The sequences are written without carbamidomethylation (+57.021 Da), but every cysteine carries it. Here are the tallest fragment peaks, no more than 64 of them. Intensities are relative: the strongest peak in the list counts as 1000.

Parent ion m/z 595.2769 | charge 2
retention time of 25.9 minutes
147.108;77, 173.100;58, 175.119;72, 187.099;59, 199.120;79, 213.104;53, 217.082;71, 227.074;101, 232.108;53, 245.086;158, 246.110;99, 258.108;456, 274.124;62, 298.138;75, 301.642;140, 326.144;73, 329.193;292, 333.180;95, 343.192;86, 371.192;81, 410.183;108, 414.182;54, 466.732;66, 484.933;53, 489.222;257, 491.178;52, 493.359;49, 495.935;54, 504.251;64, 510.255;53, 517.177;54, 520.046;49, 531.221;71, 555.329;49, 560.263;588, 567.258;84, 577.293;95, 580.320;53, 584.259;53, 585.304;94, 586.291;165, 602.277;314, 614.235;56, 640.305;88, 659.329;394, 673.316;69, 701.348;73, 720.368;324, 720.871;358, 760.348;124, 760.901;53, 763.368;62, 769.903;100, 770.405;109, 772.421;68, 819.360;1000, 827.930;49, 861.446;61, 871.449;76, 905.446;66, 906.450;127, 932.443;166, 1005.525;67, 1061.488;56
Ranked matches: {"GAEICVACPGR": "very high, 99%"}
Molecular formula: C47H80N16O16S2
Mass error: +1.1 ppm
Matched intensity: 44%
Cleavages seen: 8 of 10
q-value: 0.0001
Source protein: RNA helicase (DDX17, S8EZK1)
Species: Toxoplasma gondii
Assigned peaks: y7 = 819.360 | y5 = 560.263 | b3 = 258.108 | y6 = 659.329 | y3 = 329.193 | y4 = 489.222 | y8 = 932.443 | y7(2+) = 410.183 | b4 = 371.192 | y1 = 175.119 | b5 = 531.221 | internal IC = 274.124 | y9 = 1061.488

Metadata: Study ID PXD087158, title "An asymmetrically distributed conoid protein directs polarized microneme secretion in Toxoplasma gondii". Species of origin: Toxoplasma gondii ME49. Biotinylated proteins enriched on streptavidin magnetic beads, separated by SDS-PAGE, in-gel reduced, alkylated and trypsin-digested; peptides analysed by LC-MS/MS on Orbitrap Astral and Orbitrap Eclipse. Sample details: extract: streptavidin enrichment of biotinylated proteins, in-gel tryptic digest. The protease used was trypsin.